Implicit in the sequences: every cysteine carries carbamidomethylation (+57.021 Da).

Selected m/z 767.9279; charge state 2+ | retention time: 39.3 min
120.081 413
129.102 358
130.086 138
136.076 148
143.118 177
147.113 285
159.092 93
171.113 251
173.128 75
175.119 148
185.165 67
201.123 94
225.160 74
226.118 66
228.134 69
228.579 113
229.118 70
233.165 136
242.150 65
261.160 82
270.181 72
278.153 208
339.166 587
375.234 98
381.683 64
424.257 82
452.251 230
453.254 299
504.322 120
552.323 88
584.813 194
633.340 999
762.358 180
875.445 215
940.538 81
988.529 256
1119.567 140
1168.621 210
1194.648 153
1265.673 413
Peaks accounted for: 147.113 = y1 +K | 278.153 = y2 +M | 504.322 = y4 +IL | 1168.621 = y10 | 584.813 = y10(2+) | 1265.673 = y11 +P | 633.340 = y11(2+) | 171.113 = b2 +GL | 270.181 = b3 +V | 129.102 = y1-H2O | 130.086 = y1-NH3 | 143.118 = a2 | 201.123 = int. DI-CO | 229.118 = int. DI
Peptide: GLVPPMHLADILMK
Est. probability: 99%
Mods: none
Molecular formula: C70H119N17O17S2
Monoisotopic mass: 1533.8411 Da
Mass error: +0.1 ppm
Explained intensity: 47%
Neutral mass: 1533.841 Da
Stretches of unproven order: G1-L2, P5-D10

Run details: The sample material stems from Homo sapiens. Conditions of this sample: material: stress granule immunoprecipitate; genotype: FUS wild type; treatment: anti-GFP pull-down (GFP-G3BP1); stress: sodium arsenite 0.5 mM. Digestion was done with trypsin. Precursors were fragmented using HCD; instrument: Orbitrap Exploris 480.